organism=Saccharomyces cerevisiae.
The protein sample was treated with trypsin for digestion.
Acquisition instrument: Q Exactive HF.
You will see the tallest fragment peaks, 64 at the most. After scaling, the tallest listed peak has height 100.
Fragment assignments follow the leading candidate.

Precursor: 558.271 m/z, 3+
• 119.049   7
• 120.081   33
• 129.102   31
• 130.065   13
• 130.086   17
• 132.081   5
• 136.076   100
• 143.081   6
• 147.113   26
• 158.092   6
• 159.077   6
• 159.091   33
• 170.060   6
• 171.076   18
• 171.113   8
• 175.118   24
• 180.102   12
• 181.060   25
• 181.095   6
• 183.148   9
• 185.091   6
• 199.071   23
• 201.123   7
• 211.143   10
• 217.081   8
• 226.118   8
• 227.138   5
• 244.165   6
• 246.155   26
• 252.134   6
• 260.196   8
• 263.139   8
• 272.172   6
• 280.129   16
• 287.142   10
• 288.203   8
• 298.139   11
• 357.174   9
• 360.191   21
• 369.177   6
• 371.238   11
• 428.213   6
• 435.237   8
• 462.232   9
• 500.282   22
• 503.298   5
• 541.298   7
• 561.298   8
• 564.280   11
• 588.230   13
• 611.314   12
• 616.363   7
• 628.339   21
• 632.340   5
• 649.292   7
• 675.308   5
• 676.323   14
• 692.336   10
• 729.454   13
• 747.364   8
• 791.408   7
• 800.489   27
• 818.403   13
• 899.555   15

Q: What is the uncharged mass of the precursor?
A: 1671.791 Da, from (m/z − 1.00728) × 3.

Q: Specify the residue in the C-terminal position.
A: Arginine, R.

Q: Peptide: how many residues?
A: Residue count: 13.

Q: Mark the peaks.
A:
175.118  y(1)
435.237  y(3)
564.280  y(4)
692.336  y(5)
503.298  b(4)
632.340  b(5)
747.364  b(6)
818.403  b(7)
676.323  b(11)++
158.092  y(1)-NH3
371.238  y(3)-CH4SO
500.282  y(4)-CH4SO
628.339  y(5)-CH4SO
675.308  y(5)-NH3
791.408  y(6)-CH4SO
226.118  b(2)-NH3
120.081  immonium F
136.076  immonium Y

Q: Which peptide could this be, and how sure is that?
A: {"KNIFEDAYQEIM[Oxidation]R": "99%"}